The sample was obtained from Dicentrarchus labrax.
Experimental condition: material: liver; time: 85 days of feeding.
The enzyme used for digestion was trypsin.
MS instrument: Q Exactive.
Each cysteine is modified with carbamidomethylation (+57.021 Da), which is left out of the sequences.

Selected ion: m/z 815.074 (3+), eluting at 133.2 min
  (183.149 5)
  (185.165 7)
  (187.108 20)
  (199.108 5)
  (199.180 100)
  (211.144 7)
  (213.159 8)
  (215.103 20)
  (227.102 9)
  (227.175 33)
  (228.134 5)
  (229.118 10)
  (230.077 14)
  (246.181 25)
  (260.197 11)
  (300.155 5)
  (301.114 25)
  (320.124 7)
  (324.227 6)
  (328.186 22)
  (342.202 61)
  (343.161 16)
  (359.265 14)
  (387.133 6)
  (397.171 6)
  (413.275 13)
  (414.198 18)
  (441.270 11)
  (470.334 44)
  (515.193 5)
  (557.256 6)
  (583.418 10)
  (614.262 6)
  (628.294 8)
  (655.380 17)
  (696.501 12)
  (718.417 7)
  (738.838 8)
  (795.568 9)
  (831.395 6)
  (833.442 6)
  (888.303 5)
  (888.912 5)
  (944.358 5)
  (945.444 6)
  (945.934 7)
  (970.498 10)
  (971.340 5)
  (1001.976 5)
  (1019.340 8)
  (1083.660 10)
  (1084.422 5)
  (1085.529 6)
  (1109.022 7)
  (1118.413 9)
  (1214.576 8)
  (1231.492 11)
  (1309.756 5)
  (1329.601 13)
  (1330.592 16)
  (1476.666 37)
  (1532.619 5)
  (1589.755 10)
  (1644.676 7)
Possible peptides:
* IIDVLNDAIFDEDHDEMVIVK - 0.99
Modified residues: none; Theoretical neutral mass: 2442.1988 Da; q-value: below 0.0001; Source protein: GTP cyclohydrolase 1 (gch1, A0A8P4KT76); Residues: 125-145; Species: Dicentrarchus labrax; Order taken from the database: L5-A8, E16-V18, V20-K21
Peak annotations:
246.181	y2+
359.265	y3+
718.417	y6+
833.442	y7+
970.498	y8+
1085.529	y9+
1214.576	y10+
1329.601	y11+
1476.666	y12+
738.838	y12++
1589.755	y13+
1001.976	y17++
1109.022	y19++
227.175	b2+
342.202	b3+
441.270	b4+
199.180	a2+
413.275	a4+
185.165	VL-CO internal
187.108	DV-CO internal
213.159	VL internal
215.103	DV internal
228.134	LN internal
229.118	ID internal
230.077	ND internal
300.155	DAI internal
301.114	NDA internal
328.186	IDV internal
343.161	LND internal
414.198	LNDA internal